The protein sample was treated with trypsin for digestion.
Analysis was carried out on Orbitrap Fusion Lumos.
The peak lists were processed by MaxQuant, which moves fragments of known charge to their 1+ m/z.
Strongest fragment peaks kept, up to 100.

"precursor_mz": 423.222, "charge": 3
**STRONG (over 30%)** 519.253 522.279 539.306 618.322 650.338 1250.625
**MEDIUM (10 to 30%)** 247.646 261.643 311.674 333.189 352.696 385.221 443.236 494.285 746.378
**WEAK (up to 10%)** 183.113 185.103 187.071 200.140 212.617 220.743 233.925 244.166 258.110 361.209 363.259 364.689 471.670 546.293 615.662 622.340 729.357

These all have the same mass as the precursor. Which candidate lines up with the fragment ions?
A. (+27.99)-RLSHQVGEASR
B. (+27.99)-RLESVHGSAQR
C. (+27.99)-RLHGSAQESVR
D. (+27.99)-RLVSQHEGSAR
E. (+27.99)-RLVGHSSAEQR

A fits best.

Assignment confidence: 85%
Assignments:
mz,ion
519.253,y5
650.338,b5
522.279,b4
618.322,y6
746.378,y7
385.221,b3
261.643,b4++
494.285,a4
333.189,y3
364.689,y7-H2O++
729.357,y7-NH3
622.340,a5
185.103,b1
258.110,GEA internal
187.071,GE internal